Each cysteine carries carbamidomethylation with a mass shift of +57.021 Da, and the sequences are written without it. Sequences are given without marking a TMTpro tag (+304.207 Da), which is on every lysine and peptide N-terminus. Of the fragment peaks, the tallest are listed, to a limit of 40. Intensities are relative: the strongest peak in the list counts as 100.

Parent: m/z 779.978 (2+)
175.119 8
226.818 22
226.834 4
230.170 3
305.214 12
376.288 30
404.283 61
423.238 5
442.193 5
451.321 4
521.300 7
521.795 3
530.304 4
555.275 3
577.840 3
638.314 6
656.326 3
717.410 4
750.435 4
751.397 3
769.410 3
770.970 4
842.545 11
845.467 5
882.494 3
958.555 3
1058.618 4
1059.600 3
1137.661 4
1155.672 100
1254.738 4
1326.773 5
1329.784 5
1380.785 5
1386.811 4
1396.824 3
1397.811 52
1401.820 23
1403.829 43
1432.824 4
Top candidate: VPSEQLTLLVR (confident, 99%)
Modified residues: only the fixed ones
Elemental formula: C64[13C]7H124N16[15N]2O20
Bond coverage: 7 of 10
Measured neutral mass: 1557.941 Da
Order not shown by the fragments: S3-E4, L8-V10
Ion assignments: {"175.119": "y1", "842.545": "y7", "1058.618": "y9", "1155.672": "y10", "404.283": "b1", "717.410": "b4", "845.467": "b5", "958.555": "b6", "1059.600": "b7", "521.300": "y9-NH3(2+)", "1137.661": "y10-H2O", "376.288": "a1", "770.970": "precursor-H2O(2+)", "442.193": "internal-PSEQ", "555.275": "internal-PSEQL", "656.326": "internal-PSEQLT", "305.214": "cleaved tag"}

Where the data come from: Proteins were proteolysed with trypsin. Spectra from Orbitrap Fusion Lumos.